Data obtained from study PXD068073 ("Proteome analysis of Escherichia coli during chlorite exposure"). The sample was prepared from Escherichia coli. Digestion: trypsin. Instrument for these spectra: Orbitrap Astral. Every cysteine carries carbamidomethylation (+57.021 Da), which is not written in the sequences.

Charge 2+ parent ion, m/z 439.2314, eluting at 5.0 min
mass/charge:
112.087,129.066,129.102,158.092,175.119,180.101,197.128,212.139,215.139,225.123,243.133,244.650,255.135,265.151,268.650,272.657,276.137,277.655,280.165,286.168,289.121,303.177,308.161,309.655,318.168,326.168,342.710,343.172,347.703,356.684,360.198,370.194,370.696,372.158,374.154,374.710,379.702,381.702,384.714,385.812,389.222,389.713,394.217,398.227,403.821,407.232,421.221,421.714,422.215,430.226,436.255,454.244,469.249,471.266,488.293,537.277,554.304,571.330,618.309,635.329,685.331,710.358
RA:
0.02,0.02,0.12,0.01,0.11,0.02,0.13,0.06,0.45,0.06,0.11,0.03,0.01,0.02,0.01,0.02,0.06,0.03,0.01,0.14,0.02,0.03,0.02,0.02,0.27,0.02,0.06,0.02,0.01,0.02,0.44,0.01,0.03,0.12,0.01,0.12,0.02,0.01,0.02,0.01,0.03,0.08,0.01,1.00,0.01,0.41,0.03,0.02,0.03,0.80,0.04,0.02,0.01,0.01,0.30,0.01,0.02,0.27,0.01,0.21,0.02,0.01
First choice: EIM[Oxidation]KGQR (very strong, 99%)
Mods: oxidation on M3
Elemental formula: C35H64N12O12S
Precursor mass error: -0.6 ppm
Intensity explained: 68%
Bonds covered: 6 of 6
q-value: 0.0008
Protein match: Periplasmic chaperone Spy (spy, Q8XDZ4)
Location: 67-73
Taxon: Escherichia coli
Order not shown by the fragments: none
Annotated peaks: prec-18^2 = 430.226; a2 = 215.139; y3 = 360.198; prec-64^2 = 407.232; y4 = 488.293; y5-64 = 571.330; y5^2 = 318.168; y5 = 635.329; y5-64^2 = 286.168; b3-18 = 372.158; y6^2 = 374.710; b2 = 243.133; y1 = 175.119; y6-64^2 = 342.710; M[Oxidation]K internal = 276.137; b2-18 = 225.123; IM[Oxidation]K internal = 389.222; y2 = 303.177; y4^2 = 244.650; b3-64 = 326.168; imm(R-17) = 112.087; b6-18 = 685.331; y3-17 = 343.172; y5-17^2 = 309.655; y4-17 = 471.266; y1-17 = 158.092